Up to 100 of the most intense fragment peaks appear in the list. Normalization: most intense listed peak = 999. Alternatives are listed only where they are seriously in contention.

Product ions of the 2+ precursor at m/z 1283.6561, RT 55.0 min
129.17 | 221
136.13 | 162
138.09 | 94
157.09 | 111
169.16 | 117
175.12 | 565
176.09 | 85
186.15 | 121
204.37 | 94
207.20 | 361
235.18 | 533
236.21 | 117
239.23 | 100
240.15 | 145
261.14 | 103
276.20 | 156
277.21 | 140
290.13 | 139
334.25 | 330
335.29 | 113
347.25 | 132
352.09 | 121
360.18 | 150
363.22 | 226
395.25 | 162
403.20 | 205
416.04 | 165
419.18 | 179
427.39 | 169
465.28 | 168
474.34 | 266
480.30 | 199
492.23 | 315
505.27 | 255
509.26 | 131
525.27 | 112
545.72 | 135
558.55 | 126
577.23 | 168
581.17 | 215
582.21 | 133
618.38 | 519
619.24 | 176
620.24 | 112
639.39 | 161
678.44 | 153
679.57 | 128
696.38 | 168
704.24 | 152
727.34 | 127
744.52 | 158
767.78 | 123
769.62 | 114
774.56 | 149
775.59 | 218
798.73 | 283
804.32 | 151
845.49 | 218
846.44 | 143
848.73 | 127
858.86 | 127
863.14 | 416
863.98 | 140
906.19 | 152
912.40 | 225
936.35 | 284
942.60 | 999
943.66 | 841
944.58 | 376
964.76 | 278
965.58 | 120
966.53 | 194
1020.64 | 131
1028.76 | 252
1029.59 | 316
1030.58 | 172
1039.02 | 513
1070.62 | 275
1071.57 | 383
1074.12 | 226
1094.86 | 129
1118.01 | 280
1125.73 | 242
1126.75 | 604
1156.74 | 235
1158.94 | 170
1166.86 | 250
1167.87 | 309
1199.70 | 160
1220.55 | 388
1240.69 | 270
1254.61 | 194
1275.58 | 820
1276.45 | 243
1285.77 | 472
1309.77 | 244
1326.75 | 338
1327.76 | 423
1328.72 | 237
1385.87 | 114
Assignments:
Imm-Y: 136.13
y1: 175.12
a2: 207.20
b2: 235.18
b3: 334.25
b4-H2O: 403.20
b5-H2O: 474.34
b5: 492.23
y5: 505.27
y6: 618.38
y6 isotope: 619.24
b6: 639.39
b7-H2O: 678.44
b7: 696.38
y8: 774.56
y9: 845.49
y9 isotope: 846.44
y10: 942.60
y19^2: 964.76
y11: 1070.62
b11: 1125.73
y23^2: 1166.86
b12: 1240.69
y13-NH3: 1309.77
y13: 1326.75
Likeliest peptide: AYVSAFGFKGPDQQKPAGVLSGGER
Probability: 99%
Formula: C115H176N32O35
Mass error: +0.0 ppm
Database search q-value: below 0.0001
Source protein: Energy-dependent translational throttle protein EttA (ettA, I7FI28)
Protein positions: 423-447
Taxon: Mycolicibacterium smegmatis

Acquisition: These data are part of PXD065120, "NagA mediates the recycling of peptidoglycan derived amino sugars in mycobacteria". organism=Mycolicibacterium smegmatis. Conditions of this sample: material: whole cells; medium: Middlebrook 7H9; time: mid-exponential phase (OD600 0.8); genotype: wild type. enzyme=trypsin. Spectra were acquired on Orbitrap Fusion. Expect fragment mass errors of up to 0.5 m/z.